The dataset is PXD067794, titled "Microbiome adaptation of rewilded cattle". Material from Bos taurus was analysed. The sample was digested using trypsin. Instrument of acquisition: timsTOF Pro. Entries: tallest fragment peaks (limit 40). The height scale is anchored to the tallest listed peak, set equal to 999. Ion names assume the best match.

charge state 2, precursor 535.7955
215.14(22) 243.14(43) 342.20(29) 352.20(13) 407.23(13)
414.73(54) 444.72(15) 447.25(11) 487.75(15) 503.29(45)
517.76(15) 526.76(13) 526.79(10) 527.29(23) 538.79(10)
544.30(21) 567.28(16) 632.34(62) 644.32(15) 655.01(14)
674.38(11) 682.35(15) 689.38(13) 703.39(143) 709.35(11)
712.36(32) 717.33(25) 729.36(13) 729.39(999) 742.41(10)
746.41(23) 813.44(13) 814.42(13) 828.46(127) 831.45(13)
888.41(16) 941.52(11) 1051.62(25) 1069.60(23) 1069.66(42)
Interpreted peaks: 503.29 (y4); 632.34 (y5); 729.39 (y6); 828.46 (y7); 414.73 (y7^2+); 243.14 (b2); 342.20 (b3); 682.35 (b6); 712.36 (y6-NH3); 526.79 (precursor-H2O^2+); 527.29 (precursor-NH3^2+)
Peptide matches:
1. ELVPENLTR: very high, 99%
Elemental formula: C46H79N13O16
Calculated monoisotopic mass: 1069.5768 Da
Mass error: -0.3 ppm
Share of listed intensity explained: 71%
Bonds covered: 5 of 8
Taxon: Bos taurus
Measured neutral mass: 1069.576 Da
Stretches of unproven order: E1-L2, L7-R9